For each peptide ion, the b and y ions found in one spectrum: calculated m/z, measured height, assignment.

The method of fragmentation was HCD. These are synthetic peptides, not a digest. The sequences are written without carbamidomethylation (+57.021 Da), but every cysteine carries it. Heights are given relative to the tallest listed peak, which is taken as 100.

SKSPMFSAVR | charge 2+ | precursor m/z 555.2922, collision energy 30
175.119 = 12 [y1]
216.134 = 51 [b2]
303.166 = 26 [b3]
345.224 = 1 [y3]
404.213 = 17 [y7^2]
432.257 = 7 [y4]
447.729 = 6 [y8^2]
511.776 = 3 [y9^2]
579.325 = 14 [y5]
710.365 = 10 [y6]
807.418 = 100 [y7]
894.450 = 93 [y8]

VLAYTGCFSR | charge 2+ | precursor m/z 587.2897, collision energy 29
175.119 = 3 [y1]
213.160 = 53 [b2]
262.151 = 2 [y2]
284.197 = 19 [b3]
409.219 = 2 [y3]
445.695 = 4 [y7^2]
569.250 = 4 [y4]
626.271 = 26 [y5]
727.319 = 48 [y6]
890.383 = 44 [y7]
961.420 = 100 [y8]
1074.504 = 8 [y9]

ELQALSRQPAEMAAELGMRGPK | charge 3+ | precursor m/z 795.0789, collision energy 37
147.113 = 12 [y1]
243.134 = 24 [b2]
244.166 = 16 [y2]
301.187 = 20 [y3]
323.179 = 6 [y6^2]
371.193 = 28 [b3]
379.721 = 10 [y7^2]
399.727 = 3 [b7^2]
442.230 = 21 [b4]
444.242 = 7 [y8^2]
457.288 = 11 [y4]
463.756 = 5 [b8^2]
479.761 = 10 [y9^2]
512.283 = 4 [b9^2]
515.279 = 5 [y10^2]
547.801 = 8 [b10^2]
555.314 = 7 [b5]
580.799 = 7 [y11^2]
588.329 = 14 [y5]
612.323 = 15 [b11^2]
642.346 = 3 [b6]
645.350 = 100 [y6]
677.843 = 5 [b12^2]
713.361 = 3 [b13^2]
729.366 = 10 [y14^2]
758.434 = 76 [y7]
793.395 = 4 [y15^2]
798.447 = 17 [b7]
871.445 = 20 [y16^2]
887.477 = 55 [y8]
914.961 = 32 [y17^2]
926.505 = 26 [b8]
958.514 = 81 [y9]
971.503 = 41 [y18^2]
1007.022 = 64 [y19^2]
1029.551 = 52 [y10]
1071.051 = 42 [y20^2]
1094.595 = 11 [b10]
1160.591 = 29 [y11]
1223.638 = 29 [b11]
1289.634 = 17 [y12]
1354.678 = 5 [b12]
1360.671 = 6 [y13]
1425.715 = 3 [b13]
1457.724 = 13 [y14]
1496.753 = 3 [b14]
1585.782 = 3 [y15]

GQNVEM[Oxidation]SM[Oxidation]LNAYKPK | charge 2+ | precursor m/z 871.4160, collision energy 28
147.113 = 5 [y1]
186.087 = 34 [b2]
244.166 = 100 [y2]
300.130 = 41 [b3]
372.261 = 32 [y3]
399.199 = 19 [b4]
528.241 = 6 [b5]
535.324 = 9 [y4]
606.361 = 11 [y5]
672.320 = 9 [y11^2]
720.404 = 20 [y6]
721.855 = 9 [y12^2]
778.876 = 18 [y13^2]
833.488 = 12 [y7]
909.344 = 4 [b8]
980.523 = 6 [y8]
1022.428 = 6 [b9]
1067.555 = 26 [y9]
1136.471 = 5 [b10]
1207.508 = 7 [b11]
1214.591 = 18 [y10]
1343.633 = 38 [y11]
1370.572 = 4 [b12]
1442.702 = 9 [y12]
1498.667 = 5 [b13]
1556.745 = 4 [y13]

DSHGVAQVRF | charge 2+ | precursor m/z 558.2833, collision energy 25
166.086 = 44 [y1]
322.187 = 10 [y2]
340.125 = 26 [b3]
397.147 = 16 [b4]
421.256 = 3 [y3]
457.254 = 100 [y8^2]
475.744 = 35 [b9^2]
496.215 = 19 [b5]
500.770 = 42 [y9^2]
567.252 = 6 [b6]
620.352 = 39 [y5]
695.311 = 4 [b7]
719.420 = 17 [y6]
776.441 = 70 [y7]
794.379 = 7 [b8]

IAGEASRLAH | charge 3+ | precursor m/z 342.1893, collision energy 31
156.077 = 100 [y1]
185.128 = 9 [b2]
227.114 = 14 [y2]
292.169 = 3 [y5^2]
327.688 = 21 [y6^2]
340.198 = 4 [y3]
392.209 = 14 [y7^2]
420.720 = 52 [y8^2]
456.238 = 24 [y9^2]
496.299 = 5 [y4]
583.331 = 28 [y5]
654.368 = 60 [y6]
685.363 = 32 [b7]
783.411 = 13 [y7]
840.432 = 18 [y8]

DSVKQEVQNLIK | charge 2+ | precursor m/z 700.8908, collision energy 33
147.113 = 100 [y1]
203.066 = 32 [b2]
260.197 = 60 [y2]
302.135 = 7 [b3]
373.281 = 18 [y3]
393.703 = 4 [b7^2]
430.230 = 8 [b4]
457.733 = 18 [b8^2]
486.280 = 3 [y8^2]
487.324 = 24 [y4]
514.754 = 36 [b9^2]
550.327 = 79 [y9^2]
558.288 = 26 [b5]
571.296 = 24 [b10^2]
599.861 = 17 [y10^2]
615.382 = 20 [y5]
643.377 = 20 [y11^2]
687.331 = 22 [b6]
714.451 = 30 [y6]
786.399 = 25 [b7]
843.493 = 53 [y7]
914.458 = 13 [b8]
971.552 = 70 [y8]
1028.501 = 21 [b9]
1099.647 = 34 [y9]
1141.585 = 10 [b10]
1254.669 = 5 [b11]

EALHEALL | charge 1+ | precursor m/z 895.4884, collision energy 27
451.230 = 48 [b4]
580.273 = 62 [b5]
582.325 = 32 [y5]
651.310 = 100 [b6]
695.409 = 7 [y6]
764.394 = 75 [b7]

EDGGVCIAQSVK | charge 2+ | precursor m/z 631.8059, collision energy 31
147.113 = 13 [y1]
245.077 = 7 [b2]
246.181 = 5 [y2]
302.098 = 2 [b3]
333.213 = 18 [y3]
359.120 = 9 [b4]
403.215 = 9 [y7^2]
452.750 = 2 [y8^2]
458.188 = 3 [b5]
461.272 = 13 [y4]
532.309 = 51 [y5]
645.393 = 30 [y6]
805.424 = 100 [y7]
904.492 = 11 [y8]
961.514 = 7 [y9]
1018.535 = 15 [y10]
1133.562 = 3 [y11]

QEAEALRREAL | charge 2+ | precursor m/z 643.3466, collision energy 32
132.102 = 12 [y1]
203.139 = 8 [y2]
258.108 = 16 [b2]
329.146 = 6 [b3]
414.756 = 40 [y7^2]
477.759 = 13 [b8^2]
488.283 = 14 [y4]
514.796 = 100 [y9^2]
542.281 = 30 [b9^2]
577.799 = 60 [b10^2]
579.317 = 5 [y10^2]

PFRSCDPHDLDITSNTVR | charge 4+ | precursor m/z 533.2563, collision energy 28
175.119 = 6 [y1]
274.187 = 6 [y2]
288.659 = 3 [y5^2]
339.182 = 5 [y6^2]
371.491 = 3 [b9^3]
375.235 = 14 [y3]
382.163 = 8 [b6^2]
447.528 = 20 [b11^3]
485.222 = 3 [b12^3]
489.278 = 28 [y4]
499.219 = 3 [b8^2]
518.905 = 4 [b13^3]
556.733 = 11 [b9^2]
576.310 = 52 [y5]
613.275 = 6 [b10^2]
670.788 = 100 [b11^2]
677.358 = 17 [y6]
684.349 = 2 [y12^2]
727.330 = 29 [b12^2]
763.319 = 42 [b6]
777.854 = 5 [b13^2]

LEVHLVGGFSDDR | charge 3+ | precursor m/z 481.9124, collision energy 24
175.119 = 10 [y1]
240.134 = 2 [b4^2]
243.134 = 21 [b2]
246.606 = 17 [y4^2]
290.146 = 38 [y2]
296.676 = 12 [b5^2]
320.140 = 21 [y5^2]
346.211 = 7 [b6^2]
348.651 = 2 [y6^2]
374.721 = 2 [b7^2]
377.162 = 3 [y7^2]
403.232 = 3 [b8^2]
405.173 = 26 [y3]
426.696 = 3 [y8^2]
476.766 = 2 [b9^2]
479.261 = 29 [b4]
492.205 = 100 [y4]
520.282 = 2 [b10^2]
551.767 = 17 [y10^2]
592.345 = 32 [b5]
601.302 = 46 [y11^2]
639.273 = 14 [y5]
665.823 = 39 [y12^2]
691.414 = 14 [b6]
696.295 = 13 [y6]
748.435 = 7 [b7]
753.316 = 71 [y7]
805.457 = 31 [b8]
852.385 = 15 [y8]
952.525 = 6 [b9]
965.469 = 10 [y9]

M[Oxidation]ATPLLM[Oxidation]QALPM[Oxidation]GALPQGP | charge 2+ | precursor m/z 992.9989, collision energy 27
173.092 = 3 [y2]
219.080 = 4 [b2]
301.151 = 3 [y3]
320.127 = 4 [b3]
398.203 = 100 [y4]
511.287 = 9 [y5]
530.264 = 3 [b5]
643.348 = 4 [b6]
790.384 = 3 [b7]
883.434 = 37 [y9]
918.442 = 3 [b8]
989.479 = 11 [b9]
996.518 = 3 [y10]
1102.563 = 31 [b10]
1474.710 = 3 [b14]
1587.794 = 11 [b15]